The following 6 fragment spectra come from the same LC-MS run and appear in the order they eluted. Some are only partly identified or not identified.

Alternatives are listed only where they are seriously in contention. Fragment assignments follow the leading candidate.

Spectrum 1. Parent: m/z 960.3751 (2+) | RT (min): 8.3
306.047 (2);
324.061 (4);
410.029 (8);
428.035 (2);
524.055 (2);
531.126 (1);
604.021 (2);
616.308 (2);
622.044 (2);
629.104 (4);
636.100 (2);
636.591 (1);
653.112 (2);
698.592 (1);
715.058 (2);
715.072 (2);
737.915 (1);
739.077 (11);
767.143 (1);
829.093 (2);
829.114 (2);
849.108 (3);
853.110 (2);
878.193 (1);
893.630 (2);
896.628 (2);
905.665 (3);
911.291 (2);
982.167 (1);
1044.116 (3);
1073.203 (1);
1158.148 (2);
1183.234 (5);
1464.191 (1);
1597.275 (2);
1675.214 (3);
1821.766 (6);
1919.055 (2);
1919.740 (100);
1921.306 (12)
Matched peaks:
- 616.308: b5
- 1919.740: prec
Best candidate: KRSEDES[Phospho]ETEDEEEK
Assignment confidence: 40%
Other contenders: KRSEDESET[Phospho]EDEEEK, 20%
These differ only in where the modification sits.

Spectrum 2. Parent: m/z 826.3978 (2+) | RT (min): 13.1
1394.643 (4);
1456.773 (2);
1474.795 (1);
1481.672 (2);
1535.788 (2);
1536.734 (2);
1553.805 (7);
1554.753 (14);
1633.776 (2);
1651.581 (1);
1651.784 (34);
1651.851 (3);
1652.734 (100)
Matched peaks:
- 1394.643: y13
- 1481.672: y14 +S
- 1651.784: prec
Best candidate: VASPSQGQVGSSS[Phospho]PKR
Assignment confidence: 35%
Other contenders: VASPSQGQVGSS[Phospho]SPKR, 10%; VASPSQGQVGS[Phospho]SSPKR, 10%
These differ only in where the modification sits.

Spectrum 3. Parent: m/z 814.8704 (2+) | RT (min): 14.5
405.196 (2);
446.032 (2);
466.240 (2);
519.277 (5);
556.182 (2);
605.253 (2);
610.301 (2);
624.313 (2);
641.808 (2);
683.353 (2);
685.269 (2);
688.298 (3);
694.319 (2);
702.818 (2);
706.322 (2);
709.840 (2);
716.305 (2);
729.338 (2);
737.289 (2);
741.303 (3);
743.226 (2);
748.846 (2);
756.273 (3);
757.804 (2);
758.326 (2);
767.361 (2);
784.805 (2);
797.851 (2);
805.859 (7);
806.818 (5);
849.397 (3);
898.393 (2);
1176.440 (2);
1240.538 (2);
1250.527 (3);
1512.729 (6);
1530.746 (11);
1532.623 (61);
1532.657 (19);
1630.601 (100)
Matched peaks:
- 1250.527: y12
- 758.326: y14++ +HQ
- 466.240: b4
- 624.313: b6 +AS
- 519.277: b5-H2O
- 694.319: b7-NH3
- 805.859: prec-H2O++
Best candidate: LHQSASSSTSS[Phospho]LSTR
Assignment confidence: 20%
Other contenders: LHQSASSSTSSLS[Phospho]TR, 15%; LHQSASSSTS[Phospho]SLSTR, 15%; LHQSASSS[Phospho]TSSLSTR, 15%
These differ only in where the modification sits.

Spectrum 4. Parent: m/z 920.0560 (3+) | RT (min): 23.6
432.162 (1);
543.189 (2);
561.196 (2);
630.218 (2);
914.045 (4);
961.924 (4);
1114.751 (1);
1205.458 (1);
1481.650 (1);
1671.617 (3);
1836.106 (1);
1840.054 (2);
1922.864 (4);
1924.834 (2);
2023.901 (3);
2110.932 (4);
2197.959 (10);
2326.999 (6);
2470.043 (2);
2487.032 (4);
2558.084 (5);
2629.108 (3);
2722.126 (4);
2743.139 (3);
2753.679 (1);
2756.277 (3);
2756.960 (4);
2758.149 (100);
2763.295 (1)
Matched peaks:
- 1481.650: y12
- 1922.864: y16
- 961.924: y16++
- 2023.901: y17 +T
- 2110.932: y18 +S
- 2197.959: y19 +S
- 2326.999: y20 +E
- 2487.032: y21 +C[Carbamidomethyl]
- 2558.084: y22 +A
- 2629.108: y23 +A
- 432.162: b4
- 561.196: b5 +E
- 2470.043: y21-NH3
- 543.189: b5-H2O
- 630.218: b6-H2O
- 914.045: prec-H2O+++
- 2758.149: prec
Best candidate: EAAC[Carbamidomethyl]ESSTPSWASDHNY[Phospho]NAVKPEK
Assignment confidence: 90%
Elemental formula: C113H169N32O45PS
Cleavages seen: 9 of 23
Protein's organism: Homo sapiens

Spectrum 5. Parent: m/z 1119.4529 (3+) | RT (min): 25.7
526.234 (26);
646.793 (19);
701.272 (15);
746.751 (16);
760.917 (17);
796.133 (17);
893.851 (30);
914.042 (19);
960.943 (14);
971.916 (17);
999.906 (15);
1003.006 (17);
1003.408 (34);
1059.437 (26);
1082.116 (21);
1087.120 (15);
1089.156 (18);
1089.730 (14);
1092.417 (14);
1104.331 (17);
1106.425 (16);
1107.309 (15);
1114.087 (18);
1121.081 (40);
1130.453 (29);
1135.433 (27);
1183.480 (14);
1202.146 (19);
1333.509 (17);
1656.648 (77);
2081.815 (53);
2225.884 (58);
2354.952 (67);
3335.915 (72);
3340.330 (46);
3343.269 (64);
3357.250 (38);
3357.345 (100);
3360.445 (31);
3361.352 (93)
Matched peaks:
- 1656.648: y16
- 2354.952: y24
- 1059.437: b11
- 1130.453: b12 +A
Best candidate: [Gln->pyro-Glu]-QPGSTAQYDAGAGSPEAEPTDSDS[Phospho]PPSSSADASR
Assignment confidence: 25%
Other contenders: [Gln->pyro-Glu]-QPGSTAQYDAGAGSPEAEPTDSDSPPSS[Phospho]SADASR, 10%; [Gln->pyro-Glu]-QPGSTAQYDAGAGSPEAEPTDSDSPPSSS[Phospho]ADASR, 5%; [Gln->pyro-Glu]-QPGSTAQYDAGAGSPEAEPTDSDSPPS[Phospho]SSADASR, 5%
These differ only in where the modification sits.

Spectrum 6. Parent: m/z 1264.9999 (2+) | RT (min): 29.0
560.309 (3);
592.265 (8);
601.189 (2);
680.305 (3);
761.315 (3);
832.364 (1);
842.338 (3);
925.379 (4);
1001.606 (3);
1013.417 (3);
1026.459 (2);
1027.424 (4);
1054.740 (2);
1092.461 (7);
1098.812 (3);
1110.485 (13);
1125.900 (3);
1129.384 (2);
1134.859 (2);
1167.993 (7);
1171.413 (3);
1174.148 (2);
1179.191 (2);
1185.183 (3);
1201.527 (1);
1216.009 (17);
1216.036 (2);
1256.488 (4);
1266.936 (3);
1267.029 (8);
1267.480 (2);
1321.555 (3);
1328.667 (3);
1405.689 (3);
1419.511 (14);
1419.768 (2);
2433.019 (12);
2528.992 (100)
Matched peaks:
- 842.338: y7
- 1419.511: y12
- 592.265: b5
- 1110.485: b10
- 1321.555: y12-H3PO4
- 1092.461: b10-H2O
- 1216.009: prec-H3PO4++
- 1256.488: prec-NH3++
- 2528.992: prec
Best candidate: YLAEDSNMSVPS[Phospho]EPSS[Phospho]PQSSTR
Assignment confidence: 20%
Other contenders: YLAEDSNMSVPSEPS[Phospho]S[Phospho]PQSSTR, 10%; YLAEDSNMSVPS[Phospho]EPSSPQSS[Phospho]TR, 5%; YLAEDSNMSVPS[Phospho]EPSSPQS[Phospho]STR, 5%
These differ only in where the modification sits.

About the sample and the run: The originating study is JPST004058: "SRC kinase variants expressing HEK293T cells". The origin of the sample is Homo sapiens. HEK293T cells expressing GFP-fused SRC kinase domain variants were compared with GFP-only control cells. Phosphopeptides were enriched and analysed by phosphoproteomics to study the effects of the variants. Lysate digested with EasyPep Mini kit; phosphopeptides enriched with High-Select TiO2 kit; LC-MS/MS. Conditions of this sample: strain: HEK293T; material: cell lysate; extract: TiO2 phosphopeptide enrichment. The proteins underwent trypsin digestion.